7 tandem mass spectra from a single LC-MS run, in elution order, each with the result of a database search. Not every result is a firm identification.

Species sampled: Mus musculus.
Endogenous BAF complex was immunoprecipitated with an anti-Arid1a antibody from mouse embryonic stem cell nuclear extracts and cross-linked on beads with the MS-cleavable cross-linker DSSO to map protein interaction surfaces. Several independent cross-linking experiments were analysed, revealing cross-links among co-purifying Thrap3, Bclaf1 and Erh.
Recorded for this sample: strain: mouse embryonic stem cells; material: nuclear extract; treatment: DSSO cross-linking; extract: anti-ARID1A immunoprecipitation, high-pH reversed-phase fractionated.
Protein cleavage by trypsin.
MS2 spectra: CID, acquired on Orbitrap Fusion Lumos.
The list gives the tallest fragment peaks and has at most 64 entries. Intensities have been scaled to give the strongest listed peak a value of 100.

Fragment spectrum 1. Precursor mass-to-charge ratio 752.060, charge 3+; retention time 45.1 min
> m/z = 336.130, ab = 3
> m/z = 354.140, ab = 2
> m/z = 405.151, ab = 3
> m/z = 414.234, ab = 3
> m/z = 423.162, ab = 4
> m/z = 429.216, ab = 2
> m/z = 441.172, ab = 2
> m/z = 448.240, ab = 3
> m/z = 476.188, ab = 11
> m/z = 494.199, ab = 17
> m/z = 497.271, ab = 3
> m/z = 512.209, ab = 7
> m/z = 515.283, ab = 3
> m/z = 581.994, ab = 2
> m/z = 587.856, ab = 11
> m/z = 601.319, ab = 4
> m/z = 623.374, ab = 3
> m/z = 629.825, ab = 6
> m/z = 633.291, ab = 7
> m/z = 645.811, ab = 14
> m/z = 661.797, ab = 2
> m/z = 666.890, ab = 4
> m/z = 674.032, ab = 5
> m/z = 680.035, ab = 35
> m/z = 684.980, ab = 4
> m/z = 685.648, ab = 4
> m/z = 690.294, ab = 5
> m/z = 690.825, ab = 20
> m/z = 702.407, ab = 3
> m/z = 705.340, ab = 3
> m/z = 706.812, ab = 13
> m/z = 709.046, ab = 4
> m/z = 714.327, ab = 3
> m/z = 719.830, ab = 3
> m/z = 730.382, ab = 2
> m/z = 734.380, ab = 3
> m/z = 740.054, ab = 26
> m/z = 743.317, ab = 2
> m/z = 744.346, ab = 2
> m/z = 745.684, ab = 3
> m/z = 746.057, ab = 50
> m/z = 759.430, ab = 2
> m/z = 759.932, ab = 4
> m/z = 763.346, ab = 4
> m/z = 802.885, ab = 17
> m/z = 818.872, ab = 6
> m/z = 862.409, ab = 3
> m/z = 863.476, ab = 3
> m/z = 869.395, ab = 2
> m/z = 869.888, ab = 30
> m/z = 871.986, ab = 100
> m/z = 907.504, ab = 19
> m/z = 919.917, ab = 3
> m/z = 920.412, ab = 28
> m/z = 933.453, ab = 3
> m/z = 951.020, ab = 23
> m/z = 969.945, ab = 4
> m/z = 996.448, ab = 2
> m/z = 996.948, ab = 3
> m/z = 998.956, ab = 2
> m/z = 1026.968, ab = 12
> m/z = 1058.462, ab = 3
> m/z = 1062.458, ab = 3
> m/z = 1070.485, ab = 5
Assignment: ESHSAPQNASAPPVVPSRGPLR
Estimated confidence: good
Monoisotopic mass: 2253.1614 Da
Intensity explained: 51%
Backbone bonds with an ion: 10 of 21
Peaks accounted for: 336.130 b3-18, 354.140 b3, 423.162 b4-18, 441.172 b4, 494.199 b5-18, 512.209 b5, 587.856 y11(2+), 623.374 y12(2+), 666.890 y13(2+), 680.035 y20(3+), 702.407 y14(2+), 709.046 y21(3+), 746.057 p-18(3+), 759.430 y15(2+), 759.932 y15(2+)+i, 863.476 y17-17(2+), 871.986 y17(2+), 907.504 y18(2+), 951.020 y19(2+), 1062.458 b11-18

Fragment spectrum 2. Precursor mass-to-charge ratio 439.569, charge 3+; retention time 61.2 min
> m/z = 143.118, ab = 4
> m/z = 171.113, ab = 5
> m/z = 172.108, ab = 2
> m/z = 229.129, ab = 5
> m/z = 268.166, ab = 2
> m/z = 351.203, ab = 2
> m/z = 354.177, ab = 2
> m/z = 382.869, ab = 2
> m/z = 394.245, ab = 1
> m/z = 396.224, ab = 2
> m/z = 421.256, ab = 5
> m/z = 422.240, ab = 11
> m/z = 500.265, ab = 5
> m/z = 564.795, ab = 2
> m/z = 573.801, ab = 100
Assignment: AVFSEGITSLHR
Estimated confidence: tentative
Peaks accounted for: 143.118 a2, 171.113 b2, 382.869 y10(3+), 500.265 y9(2+), 564.795 y10-18(2+), 573.801 y10(2+)

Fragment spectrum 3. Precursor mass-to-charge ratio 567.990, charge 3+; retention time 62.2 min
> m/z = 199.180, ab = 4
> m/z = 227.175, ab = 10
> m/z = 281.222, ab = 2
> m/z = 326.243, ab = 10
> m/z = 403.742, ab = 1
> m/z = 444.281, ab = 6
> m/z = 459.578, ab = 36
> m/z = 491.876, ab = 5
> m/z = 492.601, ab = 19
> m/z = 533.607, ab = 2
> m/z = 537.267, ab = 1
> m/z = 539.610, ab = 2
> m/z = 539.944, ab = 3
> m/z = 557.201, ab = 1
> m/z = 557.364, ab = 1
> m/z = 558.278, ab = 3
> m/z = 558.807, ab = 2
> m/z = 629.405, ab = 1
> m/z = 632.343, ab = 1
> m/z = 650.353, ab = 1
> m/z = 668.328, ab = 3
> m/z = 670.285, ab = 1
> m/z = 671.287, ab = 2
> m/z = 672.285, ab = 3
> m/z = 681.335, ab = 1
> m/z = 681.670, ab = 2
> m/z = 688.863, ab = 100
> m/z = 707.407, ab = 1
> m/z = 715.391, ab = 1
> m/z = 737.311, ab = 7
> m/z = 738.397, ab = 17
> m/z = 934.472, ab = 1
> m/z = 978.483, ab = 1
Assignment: LLVPQAQPPMPAQRR
Estimated confidence: tentative
Peaks accounted for: 199.180 a2, 227.175 b2, 326.243 b3, 459.578 y12(3+), 492.601 y13(3+), 688.863 y12(2+), 738.397 y13(2+)

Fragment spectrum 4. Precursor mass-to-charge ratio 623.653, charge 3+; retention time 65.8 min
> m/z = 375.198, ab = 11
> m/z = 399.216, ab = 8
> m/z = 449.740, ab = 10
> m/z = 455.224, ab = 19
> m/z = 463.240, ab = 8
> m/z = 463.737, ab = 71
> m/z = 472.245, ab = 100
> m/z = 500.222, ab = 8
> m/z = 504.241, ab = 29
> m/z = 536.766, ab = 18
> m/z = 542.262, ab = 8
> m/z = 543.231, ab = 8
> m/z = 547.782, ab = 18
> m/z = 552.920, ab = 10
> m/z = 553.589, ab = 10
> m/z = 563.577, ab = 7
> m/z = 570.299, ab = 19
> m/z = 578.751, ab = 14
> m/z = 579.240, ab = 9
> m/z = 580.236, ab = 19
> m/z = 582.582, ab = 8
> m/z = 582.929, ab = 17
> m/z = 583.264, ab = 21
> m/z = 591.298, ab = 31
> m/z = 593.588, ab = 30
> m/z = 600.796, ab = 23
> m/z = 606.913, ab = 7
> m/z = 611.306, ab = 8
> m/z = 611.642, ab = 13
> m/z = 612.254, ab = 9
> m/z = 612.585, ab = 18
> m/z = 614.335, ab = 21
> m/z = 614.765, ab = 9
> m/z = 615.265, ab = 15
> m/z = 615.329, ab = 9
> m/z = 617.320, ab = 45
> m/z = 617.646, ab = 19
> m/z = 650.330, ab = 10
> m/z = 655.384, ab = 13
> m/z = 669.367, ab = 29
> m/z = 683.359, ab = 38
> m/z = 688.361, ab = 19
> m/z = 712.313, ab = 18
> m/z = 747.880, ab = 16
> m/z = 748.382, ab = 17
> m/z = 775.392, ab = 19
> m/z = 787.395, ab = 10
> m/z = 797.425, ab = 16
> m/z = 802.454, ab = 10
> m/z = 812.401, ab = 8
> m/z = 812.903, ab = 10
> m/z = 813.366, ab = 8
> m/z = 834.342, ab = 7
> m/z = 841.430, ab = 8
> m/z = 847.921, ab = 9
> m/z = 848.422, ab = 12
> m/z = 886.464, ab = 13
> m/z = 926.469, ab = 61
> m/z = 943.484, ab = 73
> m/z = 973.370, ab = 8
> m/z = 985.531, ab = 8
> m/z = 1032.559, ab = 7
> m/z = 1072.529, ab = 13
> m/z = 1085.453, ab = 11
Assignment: DRNLAVQEPASALEEAR
Estimated confidence: firm
Monoisotopic mass: 1867.9388 Da
Intensity explained: 65%
Backbone bonds with an ion: 11 of 16
Peaks accounted for: 375.198 y3, 399.216 b7(2+), 455.224 b8-17(2+), 463.240 y9-18(2+), 463.737 b8(2+), 472.245 y9(2+), 504.241 y4, 536.766 y10(2+), 547.782 b10(2+), 570.299 b5, 591.298 b11(2+), 600.796 y11(2+), 617.320 y5, 617.646 p-18(3+), 650.330 y12(2+), 669.367 b6, 683.359 b13(2+), 688.361 y6, 747.880 b14(2+), 748.382 b14(2+)+i, 775.392 y7, 797.425 b7, 812.401 b15(2+), 812.903 b15(2+)+i, 847.921 b16(2+), 848.422 b16(2+)+i, 926.469 b8, 943.484 y9, 1072.529 y10

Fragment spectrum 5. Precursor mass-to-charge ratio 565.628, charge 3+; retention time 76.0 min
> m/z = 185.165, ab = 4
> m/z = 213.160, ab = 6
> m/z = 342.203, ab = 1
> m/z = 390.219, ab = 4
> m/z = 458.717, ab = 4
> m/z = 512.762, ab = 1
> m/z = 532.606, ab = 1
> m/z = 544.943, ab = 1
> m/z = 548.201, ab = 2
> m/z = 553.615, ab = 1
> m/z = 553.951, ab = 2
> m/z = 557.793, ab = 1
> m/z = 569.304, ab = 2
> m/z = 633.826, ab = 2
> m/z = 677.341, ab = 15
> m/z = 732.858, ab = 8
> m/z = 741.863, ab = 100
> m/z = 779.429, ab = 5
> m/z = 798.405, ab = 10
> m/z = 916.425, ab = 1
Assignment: VLESELEDQLVQHR
Estimated confidence: good
Monoisotopic mass: 1693.8635 Da
Intensity explained: 87%
Backbone bonds with an ion: 6 of 13
Peaks accounted for: 185.165 a2, 213.160 b2, 342.203 b3, 512.762 y8(2+), 532.606 y13(3+), 569.304 y9(2+), 633.826 y10(2+), 677.341 y11(2+), 732.858 y12-18(2+), 741.863 y12(2+), 798.405 y13(2+)

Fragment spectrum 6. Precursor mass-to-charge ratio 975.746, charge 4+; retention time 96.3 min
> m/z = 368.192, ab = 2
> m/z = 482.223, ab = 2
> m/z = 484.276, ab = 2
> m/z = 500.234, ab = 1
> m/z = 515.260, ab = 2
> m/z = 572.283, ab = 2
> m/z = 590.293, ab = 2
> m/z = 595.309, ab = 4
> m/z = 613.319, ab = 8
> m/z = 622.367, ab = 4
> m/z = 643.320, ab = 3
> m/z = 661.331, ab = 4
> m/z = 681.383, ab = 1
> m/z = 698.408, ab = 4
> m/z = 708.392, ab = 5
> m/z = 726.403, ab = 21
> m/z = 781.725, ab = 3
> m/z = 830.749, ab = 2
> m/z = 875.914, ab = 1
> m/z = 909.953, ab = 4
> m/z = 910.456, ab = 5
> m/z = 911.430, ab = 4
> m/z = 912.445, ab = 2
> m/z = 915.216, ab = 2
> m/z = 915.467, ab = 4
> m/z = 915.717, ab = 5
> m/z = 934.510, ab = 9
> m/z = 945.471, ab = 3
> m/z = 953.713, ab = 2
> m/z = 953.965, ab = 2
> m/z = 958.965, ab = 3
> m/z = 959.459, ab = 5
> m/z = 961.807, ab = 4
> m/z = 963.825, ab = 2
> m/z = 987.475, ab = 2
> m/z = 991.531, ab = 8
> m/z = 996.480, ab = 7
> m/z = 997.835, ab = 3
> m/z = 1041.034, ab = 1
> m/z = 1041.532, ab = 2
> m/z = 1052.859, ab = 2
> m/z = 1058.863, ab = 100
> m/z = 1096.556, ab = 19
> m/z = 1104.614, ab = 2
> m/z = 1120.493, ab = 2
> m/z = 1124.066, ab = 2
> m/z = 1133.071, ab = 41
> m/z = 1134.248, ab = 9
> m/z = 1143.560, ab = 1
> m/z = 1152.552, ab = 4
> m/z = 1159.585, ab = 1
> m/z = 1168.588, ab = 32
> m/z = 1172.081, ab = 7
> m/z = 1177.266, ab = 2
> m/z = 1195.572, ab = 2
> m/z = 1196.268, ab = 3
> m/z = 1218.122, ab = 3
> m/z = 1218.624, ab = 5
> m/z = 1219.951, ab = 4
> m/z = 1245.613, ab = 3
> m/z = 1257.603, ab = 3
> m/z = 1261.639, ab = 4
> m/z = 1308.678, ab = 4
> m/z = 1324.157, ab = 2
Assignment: LEAGELLPSGVTSGVFPAEQVPHGPHHQADTEAPVVAR
Estimated confidence: good
Monoisotopic mass: 3898.9602 Da
Intensity explained: 53%
Backbone bonds with an ion: 11 of 37
Peaks accounted for: 482.223 b5-18, 500.234 b5, 595.309 b6-18, 613.319 b6, 698.408 a7, 708.392 b7-18, 726.403 b7, 781.725 y22(3+), 830.749 y23(3+), 909.953 y17(2+), 910.456 y17(2+)+i, 915.216 y36(4+), 915.467 b27(3+), 945.471 y27(3+), 1058.863 y31(3+), 1096.556 y32(3+), 1134.248 y33(3+), 1172.081 y22(2+), 1177.266 y34(3+), 1196.268 y35(3+), 1219.951 y36(3+), 1245.613 y23(2+)

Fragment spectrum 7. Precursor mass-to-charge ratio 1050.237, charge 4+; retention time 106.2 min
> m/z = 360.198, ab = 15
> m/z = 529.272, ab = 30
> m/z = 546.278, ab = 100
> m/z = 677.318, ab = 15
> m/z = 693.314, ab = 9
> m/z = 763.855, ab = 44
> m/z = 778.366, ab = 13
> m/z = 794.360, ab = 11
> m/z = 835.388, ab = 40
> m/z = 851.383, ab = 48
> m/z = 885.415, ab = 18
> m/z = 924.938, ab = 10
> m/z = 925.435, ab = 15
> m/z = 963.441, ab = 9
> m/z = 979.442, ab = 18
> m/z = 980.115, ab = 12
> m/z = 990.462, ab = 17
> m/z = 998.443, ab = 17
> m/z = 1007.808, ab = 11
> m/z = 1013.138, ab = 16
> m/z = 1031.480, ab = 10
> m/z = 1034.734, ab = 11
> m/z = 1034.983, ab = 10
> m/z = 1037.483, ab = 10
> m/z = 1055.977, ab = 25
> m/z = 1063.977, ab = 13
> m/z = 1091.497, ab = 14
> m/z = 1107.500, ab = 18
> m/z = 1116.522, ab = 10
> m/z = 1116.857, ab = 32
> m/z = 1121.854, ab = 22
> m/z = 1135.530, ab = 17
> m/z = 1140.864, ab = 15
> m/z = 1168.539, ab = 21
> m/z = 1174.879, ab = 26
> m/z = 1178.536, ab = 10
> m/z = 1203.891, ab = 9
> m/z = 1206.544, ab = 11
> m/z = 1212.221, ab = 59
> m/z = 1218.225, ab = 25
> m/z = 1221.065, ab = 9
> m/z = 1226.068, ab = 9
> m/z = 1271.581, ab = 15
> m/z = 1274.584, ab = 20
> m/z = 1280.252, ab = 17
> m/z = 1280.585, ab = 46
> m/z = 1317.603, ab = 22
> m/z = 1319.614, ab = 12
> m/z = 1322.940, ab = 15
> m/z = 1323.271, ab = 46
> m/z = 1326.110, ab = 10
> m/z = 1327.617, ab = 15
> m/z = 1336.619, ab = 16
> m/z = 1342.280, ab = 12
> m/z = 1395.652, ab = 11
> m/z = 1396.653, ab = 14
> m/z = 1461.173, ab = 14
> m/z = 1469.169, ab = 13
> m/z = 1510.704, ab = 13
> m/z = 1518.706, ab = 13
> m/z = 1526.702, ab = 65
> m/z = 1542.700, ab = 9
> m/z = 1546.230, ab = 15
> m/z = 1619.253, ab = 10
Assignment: DRVSAPPGSSAQQNMPPQMMGGPIQASAEVAQQGTM(ox)WQGR
Estimated confidence: good
Monoisotopic mass: 4196.9249 Da
Intensity explained: 44%
Backbone bonds with an ion: 17 of 39
Peaks accounted for: 360.198 y3, 529.272 b5, 546.278 y4, 693.314 y5, 763.855 b15(2+), 794.360 y6, 851.383 y7, 924.938 b18(2+), 925.435 b18(2+)+i, 979.442 y8, 990.462 b19(2+), 1055.977 b20(2+), 1107.500 y9, 1178.536 y10, 1317.603 b26(2+), 1327.617 y25-18(2+), 1336.619 y25(2+), 1395.652 b14, 1396.653 b28(2+), 1461.173 b29(2+), 1510.704 b30(2+), 1526.702 b15, 1546.230 b31(2+)